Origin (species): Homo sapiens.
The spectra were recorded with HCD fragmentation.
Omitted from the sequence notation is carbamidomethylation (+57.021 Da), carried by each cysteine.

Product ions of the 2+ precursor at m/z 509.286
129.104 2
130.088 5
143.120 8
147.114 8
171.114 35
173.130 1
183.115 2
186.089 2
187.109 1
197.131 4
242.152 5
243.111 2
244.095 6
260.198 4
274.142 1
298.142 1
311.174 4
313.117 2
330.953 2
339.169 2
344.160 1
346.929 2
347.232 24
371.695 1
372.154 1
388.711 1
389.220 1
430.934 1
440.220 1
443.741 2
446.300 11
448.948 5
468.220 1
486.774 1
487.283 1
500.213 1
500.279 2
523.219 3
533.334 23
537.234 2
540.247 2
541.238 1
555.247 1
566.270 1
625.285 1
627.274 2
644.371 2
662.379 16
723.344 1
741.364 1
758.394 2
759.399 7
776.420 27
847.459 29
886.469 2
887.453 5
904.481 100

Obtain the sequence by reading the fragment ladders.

The precursor's neutral mass is 1016.557 Da, given m/z 509.286 and charge 2+.

From the C-terminus, the y series, with water plus one proton (19.018) as its origin:
y1 147.114: +128.096 = K
y2 260.198: +113.084 = L/I
y3 347.232: +87.034 = S
y4 446.300: +99.068 = V
y5 533.334: +87.034 = S
y6 662.379: +129.045 = E
y7 776.420: +114.041 = N
y8 847.459: +71.039 = A
y9 904.481: +57.022 = G
Step from the final y ion to the whole peptide (MH+): 113.08 = L/I

b-ion ladder, read starting at the N-terminus, from a single proton (1.007):
b2 171.114: +170.107 = a gap that fits A + V, or G + L/I (order open)
b3 242.152: +71.038 = A

The sequence assigned to this spectrum is IGANESVSLK, and its computed mass is 1016.550 Da. Note that the steps do not separate L from I.

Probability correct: 99%
Assigned peaks:
ion	m/z
y1-H2O+	129.104
y1-NH3+	130.088
a2+	143.120
y1+	147.114
b2+	171.114
int(AN)	186.089
int(SV)	187.109
b3+	242.152
int(GAN)	243.111
int(NE)	244.095
y2+	260.198
int(SVS)	274.142
b4-NH3+	339.169
y3+	347.232
int(GANE)	372.154
y7++	388.711
y9-H2O++	443.741
y4+	446.300
parent-H2O++	500.279
y5+	533.334
b6-NH3+	555.247
y6-H2O+	644.371
y6+	662.379
y7-NH3+	759.399
y7+	776.420
y8+	847.459
y9-H2O+	886.469
y9-NH3+	887.453
y9+	904.481